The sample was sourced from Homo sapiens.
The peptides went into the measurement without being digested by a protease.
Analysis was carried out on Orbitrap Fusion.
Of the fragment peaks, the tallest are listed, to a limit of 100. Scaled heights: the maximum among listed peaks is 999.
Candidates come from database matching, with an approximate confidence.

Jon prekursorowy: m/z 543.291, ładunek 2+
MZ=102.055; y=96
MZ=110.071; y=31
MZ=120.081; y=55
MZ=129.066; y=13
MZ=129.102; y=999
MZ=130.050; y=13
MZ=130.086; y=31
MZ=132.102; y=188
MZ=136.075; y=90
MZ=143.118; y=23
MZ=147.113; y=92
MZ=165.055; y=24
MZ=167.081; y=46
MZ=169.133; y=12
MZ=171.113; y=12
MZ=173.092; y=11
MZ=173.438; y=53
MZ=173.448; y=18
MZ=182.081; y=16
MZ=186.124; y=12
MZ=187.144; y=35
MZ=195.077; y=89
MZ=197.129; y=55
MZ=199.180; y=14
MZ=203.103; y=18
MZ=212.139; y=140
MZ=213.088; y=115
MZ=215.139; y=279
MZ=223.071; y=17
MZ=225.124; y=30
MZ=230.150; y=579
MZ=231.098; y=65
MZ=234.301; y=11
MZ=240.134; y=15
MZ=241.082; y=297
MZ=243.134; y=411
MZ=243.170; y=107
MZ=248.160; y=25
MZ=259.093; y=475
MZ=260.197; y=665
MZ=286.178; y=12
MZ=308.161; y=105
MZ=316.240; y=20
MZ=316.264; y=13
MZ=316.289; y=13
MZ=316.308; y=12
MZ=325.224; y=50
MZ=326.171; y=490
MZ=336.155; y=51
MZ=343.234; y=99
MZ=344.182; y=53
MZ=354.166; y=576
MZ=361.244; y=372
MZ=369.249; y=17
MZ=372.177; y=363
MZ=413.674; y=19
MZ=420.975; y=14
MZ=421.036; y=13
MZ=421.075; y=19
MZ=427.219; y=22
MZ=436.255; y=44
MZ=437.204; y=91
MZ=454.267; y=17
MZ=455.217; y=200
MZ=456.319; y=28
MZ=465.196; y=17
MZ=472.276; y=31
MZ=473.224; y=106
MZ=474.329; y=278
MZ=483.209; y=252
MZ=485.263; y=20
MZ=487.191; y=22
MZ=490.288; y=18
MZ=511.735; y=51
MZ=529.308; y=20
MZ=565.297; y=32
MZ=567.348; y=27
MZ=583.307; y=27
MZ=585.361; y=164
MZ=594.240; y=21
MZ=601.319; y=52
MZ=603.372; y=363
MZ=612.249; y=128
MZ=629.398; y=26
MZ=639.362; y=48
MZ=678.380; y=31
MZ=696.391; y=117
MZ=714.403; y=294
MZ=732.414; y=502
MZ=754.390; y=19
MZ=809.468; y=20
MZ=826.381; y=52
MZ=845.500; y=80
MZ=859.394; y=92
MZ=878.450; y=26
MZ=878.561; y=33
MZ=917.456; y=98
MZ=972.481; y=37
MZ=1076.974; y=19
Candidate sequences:
1. (-17.03)-QEIEELTKI	0.99
Mods: cyclisation to pyroglutamate on the N-terminus
Elemental formula: C48H80N10O18
Monoisotopic mass: 1084.5652 Da
Intensity explained: 73%
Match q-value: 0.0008
Source protein: Transforming acidic coiled-coil-containing protein 1 (TACC1, O75410)
Species: Homo sapiens
Fragment ions:
260.20	y2
230.15	internal TK
354.17	b3
732.41	y6
326.17	a3
259.09	internal EE
243.13	internal EI
361.24	y3
372.18	internal EIE
603.37	y5
241.08	b2
714.40	y6-18
215.14	internal LT
474.33	y4
483.21	b4
455.22	a4
132.10	y1
585.36	y5-18
212.14	internal TK-18
612.25	b5
213.09	a2
243.17	y2-17
473.22	internal EELT
343.23	y3-18
102.06	Imm-E
845.50	y7
231.10	internal EE-28
197.13	internal LT-18
344.18	internal ELT
826.38	b7
336.16	b3-18
187.14	internal LT-28
472.28	internal ELTK
225.12	internal EI-18
456.32	y4-18
594.24	b5-18
485.26	internal IEEL
465.20	b4-18
223.07	b2-18